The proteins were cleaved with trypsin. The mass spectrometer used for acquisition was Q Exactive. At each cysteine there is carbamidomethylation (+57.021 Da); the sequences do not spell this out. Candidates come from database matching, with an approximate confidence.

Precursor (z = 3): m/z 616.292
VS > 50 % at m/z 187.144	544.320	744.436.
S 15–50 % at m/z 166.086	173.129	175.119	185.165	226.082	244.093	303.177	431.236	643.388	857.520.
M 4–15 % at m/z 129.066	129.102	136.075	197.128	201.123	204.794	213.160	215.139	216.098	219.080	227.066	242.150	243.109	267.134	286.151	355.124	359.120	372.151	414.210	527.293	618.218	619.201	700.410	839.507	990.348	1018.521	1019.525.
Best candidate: GANEDMENELTVLQQR (almost certain, 99%)
Modifications: none; Calculated mass: 1845.8527 Da; Intensity explained: 88%; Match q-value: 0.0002
Interpreted peaks: 544.320: y4 | 744.436: y6 | 187.144: internal LT-28 | 643.388: y5 | 431.236: y3 | 244.093: internal NE | 185.165: internal VL-28 | 175.119: y1 | 173.129: internal TV-28 | 857.520: y7 | 226.082: b3-17 | 303.177: y2 | 129.066: b2 | 286.151: y2-17 | 215.139: internal LT | 414.210: y3-17 | 201.123: internal TV | 990.348: b9 | 359.120: internal NED | 216.098: internal NE-28 | 213.160: internal VL | 243.109: b3 | 372.151: b4 | 355.124: b4-17 | 839.507: y7-18 | 197.128: internal LT-18 | 618.218: b6 | 527.293: y4-17 | 242.150: internal LQ